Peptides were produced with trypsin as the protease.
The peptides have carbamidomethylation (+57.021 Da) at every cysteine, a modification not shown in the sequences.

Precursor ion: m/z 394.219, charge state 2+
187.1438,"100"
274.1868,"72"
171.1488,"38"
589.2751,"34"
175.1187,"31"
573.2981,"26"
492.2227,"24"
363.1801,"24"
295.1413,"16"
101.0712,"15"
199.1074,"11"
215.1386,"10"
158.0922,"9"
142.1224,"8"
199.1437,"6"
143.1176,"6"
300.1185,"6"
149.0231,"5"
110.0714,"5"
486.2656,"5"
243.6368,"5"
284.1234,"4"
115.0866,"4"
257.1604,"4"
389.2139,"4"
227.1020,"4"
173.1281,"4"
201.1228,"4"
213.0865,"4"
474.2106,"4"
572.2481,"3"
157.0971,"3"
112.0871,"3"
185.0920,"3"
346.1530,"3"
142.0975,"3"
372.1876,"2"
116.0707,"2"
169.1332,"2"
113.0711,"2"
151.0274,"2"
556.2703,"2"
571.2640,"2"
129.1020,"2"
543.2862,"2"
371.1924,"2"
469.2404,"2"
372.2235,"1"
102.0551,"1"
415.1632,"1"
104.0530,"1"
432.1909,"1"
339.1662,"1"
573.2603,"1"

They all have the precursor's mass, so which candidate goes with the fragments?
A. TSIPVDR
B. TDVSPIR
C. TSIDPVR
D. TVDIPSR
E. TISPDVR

E = TISPDVR. The number of matched b and y ions is 4 for A, 1 for B, 4 for C, 2 for D and 7 for E.

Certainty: confident
Ion assignments: {"y1": 175.1187, "y2": 274.1868, "y3": 389.2139, "y4": 486.2656, "y4^2": 243.6368, "y5": 573.2981, "b2": 215.1386, "y1-17": 158.0922, "y2-17": 257.1604, "y3-17": 372.1876, "y4-17": 469.2404, "y5-17": 556.2703, "a2": 187.1438, "internal SP-28": 157.0971, "internal IS-28": 173.1281, "internal SP": 185.0920, "internal IS": 201.1228, "internal PD": 213.0865, "internal SPD": 300.1185, "imm. R-17": 112.0871}